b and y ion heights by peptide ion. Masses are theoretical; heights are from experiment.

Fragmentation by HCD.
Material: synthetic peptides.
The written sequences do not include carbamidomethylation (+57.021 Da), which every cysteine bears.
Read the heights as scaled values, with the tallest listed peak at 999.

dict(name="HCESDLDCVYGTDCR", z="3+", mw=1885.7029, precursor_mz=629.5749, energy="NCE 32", peaks=[(175.119, 80, "y1+"), (298.097, 110, "b2+"), (335.150, 549, "y2+"), (371.645, 70, "b6++"), (386.158, 60, "y6++"), (427.139, 60, "b3+"), (429.158, 60, "b7++"), (450.177, 80, "y3+"), (514.171, 60, "b4+"), (551.224, 90, "y4+"), (608.246, 759, "y5+"), (629.198, 320, "b5+"), (742.282, 260, "b6+"), (771.309, 999, "y6+"), (857.309, 320, "b7+"), (870.377, 120, "y7+"), (1017.340, 330, "b8+"), (1116.408, 150, "b9+")])

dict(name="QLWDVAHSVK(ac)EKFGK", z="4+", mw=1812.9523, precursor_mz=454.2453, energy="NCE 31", peaks=[(147.113, 210, "y1+"), (204.134, 320, "y2+"), (242.150, 60, "b2+"), (351.203, 440, "y3+"), (367.873, 519, "y9+++"), (391.552, 300, "y10+++"), (424.575, 260, "y11+++"), (439.261, 50, "y7++"), (462.917, 719, "y12+++"), (479.298, 220, "y4+"), (482.777, 500, "y8++"), (524.944, 130, "y13+++"), (551.306, 919, "y9++"), (556.623, 200, "b14+++"), (586.825, 819, "y10++"), (608.340, 340, "y5+"), (636.359, 330, "y11++"), (693.872, 999, "y12++"), (713.362, 50, "b6+"), (778.446, 460, "y6+"), (786.912, 150, "y13++"), (877.514, 180, "y7+"), (964.546, 519, "y8+"), (1101.605, 30, "y9+"), (1172.642, 40, "y10+")])

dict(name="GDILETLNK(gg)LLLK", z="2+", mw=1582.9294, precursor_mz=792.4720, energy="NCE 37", peaks=[(147.113, 250, "y1+"), (173.056, 50, "b2+"), (260.197, 300, "y2+"), (286.140, 999, "b3+"), (373.281, 210, "y3+"), (399.224, 120, "b4+"), (486.365, 210, "y4+"), (528.266, 50, "b5+"), (528.842, 30, "y8++"), (629.314, 60, "b6+"), (728.503, 220, "y5+"), (842.546, 480, "y6+"), (955.630, 350, "y7+"), (1056.678, 669, "y8+"), (1098.579, 30, "b9+"), (1185.720, 619, "y9+"), (1211.663, 30, "b10+"), (1298.804, 210, "y10+")])